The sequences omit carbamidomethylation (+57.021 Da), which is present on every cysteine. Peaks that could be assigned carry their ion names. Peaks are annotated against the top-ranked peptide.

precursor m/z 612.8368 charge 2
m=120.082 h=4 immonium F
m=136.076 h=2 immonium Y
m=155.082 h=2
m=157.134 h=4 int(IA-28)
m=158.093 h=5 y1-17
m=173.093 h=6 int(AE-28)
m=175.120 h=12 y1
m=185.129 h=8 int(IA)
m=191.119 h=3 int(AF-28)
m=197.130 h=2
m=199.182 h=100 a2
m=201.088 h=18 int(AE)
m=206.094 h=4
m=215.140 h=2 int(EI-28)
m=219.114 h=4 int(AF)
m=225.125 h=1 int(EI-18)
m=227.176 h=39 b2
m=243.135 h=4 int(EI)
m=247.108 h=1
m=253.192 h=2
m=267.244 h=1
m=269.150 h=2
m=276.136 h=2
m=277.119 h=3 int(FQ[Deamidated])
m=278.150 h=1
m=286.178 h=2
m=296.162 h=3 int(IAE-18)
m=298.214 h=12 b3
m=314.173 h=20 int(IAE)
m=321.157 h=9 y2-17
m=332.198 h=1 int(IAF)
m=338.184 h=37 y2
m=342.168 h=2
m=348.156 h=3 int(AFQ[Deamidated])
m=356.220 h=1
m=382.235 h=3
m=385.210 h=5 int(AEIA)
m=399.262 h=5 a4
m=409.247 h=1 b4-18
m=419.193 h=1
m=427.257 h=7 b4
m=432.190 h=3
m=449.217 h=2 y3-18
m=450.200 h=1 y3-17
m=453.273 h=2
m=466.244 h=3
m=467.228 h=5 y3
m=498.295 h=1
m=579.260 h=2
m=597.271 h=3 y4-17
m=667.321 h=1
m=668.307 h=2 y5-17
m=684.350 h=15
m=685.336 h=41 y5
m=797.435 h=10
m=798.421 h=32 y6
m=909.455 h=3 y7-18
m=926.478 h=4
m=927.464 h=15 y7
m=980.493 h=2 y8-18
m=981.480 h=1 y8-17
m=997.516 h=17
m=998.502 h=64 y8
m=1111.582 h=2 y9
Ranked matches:
#1 LIAEIAFQ[Deamidated]YR | 99%
Modified residues: deamidation on Q8
Molecular formula: C58H89N13O16
Error: +3.3 ppm
Bond coverage: 8 of 9
Organism: Homo sapiens
Order not fixed by the main ion series: A6-F7

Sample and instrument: Origin (species): Homo sapiens. Proteins were digested with trypsin. Fragmented using HCD.